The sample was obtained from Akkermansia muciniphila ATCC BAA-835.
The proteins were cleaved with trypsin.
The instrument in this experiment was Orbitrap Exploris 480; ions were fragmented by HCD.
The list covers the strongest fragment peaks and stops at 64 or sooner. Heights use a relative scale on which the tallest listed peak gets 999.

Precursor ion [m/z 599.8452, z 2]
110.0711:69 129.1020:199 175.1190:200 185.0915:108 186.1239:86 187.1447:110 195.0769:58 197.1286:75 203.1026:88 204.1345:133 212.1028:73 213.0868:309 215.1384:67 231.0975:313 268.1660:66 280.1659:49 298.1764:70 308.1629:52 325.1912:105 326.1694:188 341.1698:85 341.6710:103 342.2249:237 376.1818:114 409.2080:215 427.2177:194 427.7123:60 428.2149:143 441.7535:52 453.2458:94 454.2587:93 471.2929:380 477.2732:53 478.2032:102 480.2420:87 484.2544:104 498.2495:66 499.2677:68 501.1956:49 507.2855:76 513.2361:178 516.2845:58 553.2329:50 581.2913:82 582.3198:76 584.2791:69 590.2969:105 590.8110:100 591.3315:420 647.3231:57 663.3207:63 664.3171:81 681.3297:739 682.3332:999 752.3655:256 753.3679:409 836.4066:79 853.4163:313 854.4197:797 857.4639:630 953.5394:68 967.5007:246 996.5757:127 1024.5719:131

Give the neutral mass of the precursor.
Using (m/z − 1.00728) × 2, the mass is 1197.676 Da.

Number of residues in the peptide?
Length: 12 residues.

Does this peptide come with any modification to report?
No modification to report.

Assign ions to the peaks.
y1 (175.1190), b2 (186.1239), b3 (342.2249), b9(2+) (441.7535), b10(2+) (477.2732), y6-NH3 (499.2677), y10(2+) (507.2855), y6 (516.2845), parent-NH3(2+) (591.3315), y7 (647.3231), y9 (857.4639), b10 (953.5394), a11 (996.5757), b11 (1024.5719)

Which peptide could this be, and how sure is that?
GKRPLMGAAAAR [near certain]
Further peaks fit a co-eluting peptide: ETITAPAHGDGK [z=2] - y2 (204.1345), b2 (231.0975), y4 (376.1818), y6 (584.2791), y7 (681.3297), y8 (752.3655), y9 (853.4163)